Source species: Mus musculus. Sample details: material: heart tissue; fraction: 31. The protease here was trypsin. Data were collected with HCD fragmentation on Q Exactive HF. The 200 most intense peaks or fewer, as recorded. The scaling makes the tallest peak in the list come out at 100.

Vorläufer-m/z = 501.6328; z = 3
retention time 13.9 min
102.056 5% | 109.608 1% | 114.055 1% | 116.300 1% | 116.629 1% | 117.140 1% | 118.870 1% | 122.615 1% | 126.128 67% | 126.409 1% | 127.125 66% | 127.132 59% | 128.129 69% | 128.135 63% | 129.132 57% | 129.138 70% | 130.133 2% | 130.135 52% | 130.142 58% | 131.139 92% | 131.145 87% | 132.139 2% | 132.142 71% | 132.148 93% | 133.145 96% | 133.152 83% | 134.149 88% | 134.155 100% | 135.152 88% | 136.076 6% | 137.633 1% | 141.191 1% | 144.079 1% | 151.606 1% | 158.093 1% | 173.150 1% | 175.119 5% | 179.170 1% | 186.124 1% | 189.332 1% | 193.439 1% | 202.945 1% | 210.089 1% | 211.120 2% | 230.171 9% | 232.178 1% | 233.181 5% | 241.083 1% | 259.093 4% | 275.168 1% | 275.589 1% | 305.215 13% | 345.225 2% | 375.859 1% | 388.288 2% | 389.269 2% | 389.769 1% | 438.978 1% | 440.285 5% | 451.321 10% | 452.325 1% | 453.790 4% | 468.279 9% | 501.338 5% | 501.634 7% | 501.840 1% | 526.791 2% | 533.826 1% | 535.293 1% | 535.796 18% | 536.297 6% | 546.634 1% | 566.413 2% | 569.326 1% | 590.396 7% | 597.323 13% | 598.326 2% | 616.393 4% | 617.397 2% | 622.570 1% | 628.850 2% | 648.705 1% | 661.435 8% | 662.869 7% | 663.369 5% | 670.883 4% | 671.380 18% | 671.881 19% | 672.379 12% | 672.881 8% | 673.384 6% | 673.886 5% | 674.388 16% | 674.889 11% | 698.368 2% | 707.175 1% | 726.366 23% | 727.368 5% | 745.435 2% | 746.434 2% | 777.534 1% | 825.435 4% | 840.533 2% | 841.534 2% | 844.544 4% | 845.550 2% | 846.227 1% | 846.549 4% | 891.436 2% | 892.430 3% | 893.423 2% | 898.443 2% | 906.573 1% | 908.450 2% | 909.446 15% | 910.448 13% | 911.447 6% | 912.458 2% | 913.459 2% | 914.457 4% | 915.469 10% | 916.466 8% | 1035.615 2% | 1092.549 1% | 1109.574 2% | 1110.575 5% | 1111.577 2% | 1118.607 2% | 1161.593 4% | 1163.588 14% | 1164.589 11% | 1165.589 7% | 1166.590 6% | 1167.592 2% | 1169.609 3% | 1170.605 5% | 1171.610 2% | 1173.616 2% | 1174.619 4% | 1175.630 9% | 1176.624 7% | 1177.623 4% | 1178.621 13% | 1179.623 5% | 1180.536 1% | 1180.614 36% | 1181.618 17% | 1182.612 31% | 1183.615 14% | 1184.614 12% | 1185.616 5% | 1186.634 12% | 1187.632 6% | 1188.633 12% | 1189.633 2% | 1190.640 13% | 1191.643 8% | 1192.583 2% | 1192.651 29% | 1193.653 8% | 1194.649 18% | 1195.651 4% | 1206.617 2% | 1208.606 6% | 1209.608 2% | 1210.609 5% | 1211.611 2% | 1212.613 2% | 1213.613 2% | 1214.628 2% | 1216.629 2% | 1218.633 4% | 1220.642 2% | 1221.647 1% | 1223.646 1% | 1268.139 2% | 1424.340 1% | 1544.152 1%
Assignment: (tmtpro)-YEEVARK(tmtpro) (confidence 0.95)
Molecular formula: C55[13C]14H113N13[15N]4O19 | Theoretical neutral mass: 1501.8750 Da | Share of listed intensity explained: 69% | Bonds covered: 5 of 6 | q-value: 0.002 | Observed mass: 1501.877 Da | Order taken from the database: A5-R6
Peak labels: E immonium = 102.056, reporter ion = 126.128, reporter ion = 127.125, reporter ion = 127.132, reporter ion = 128.129, reporter ion = 128.135, reporter ion = 129.132, reporter ion = 129.138, reporter ion = 130.133, reporter ion = 130.135, reporter ion = 130.142, reporter ion = 131.139, reporter ion = 131.145, reporter ion = 132.139, reporter ion = 132.142, reporter ion = 132.148, reporter ion = 133.145, reporter ion = 133.152, reporter ion = 134.149, reporter ion = 134.155, reporter ion = 135.152, Y immonium = 136.076, whole tag = 305.215, y4(2+) = 389.269, y4(2+) iso1 = 389.769, a1 = 440.285, y1 = 451.321, y1 iso1 = 452.325, y5(2+) = 453.790, b1 = 468.279, prec(3+) = 501.634, b6(2+) = 526.791, a2 = 569.326, y2-NH3 = 590.396, b2 = 597.323, b2 iso1 = 598.326, y3-NH3 = 661.435, a3 = 698.368, b3 = 726.366, b3 iso1 = 727.368, y4 = 777.534, b4 = 825.435, y5 = 906.573, y6 = 1035.615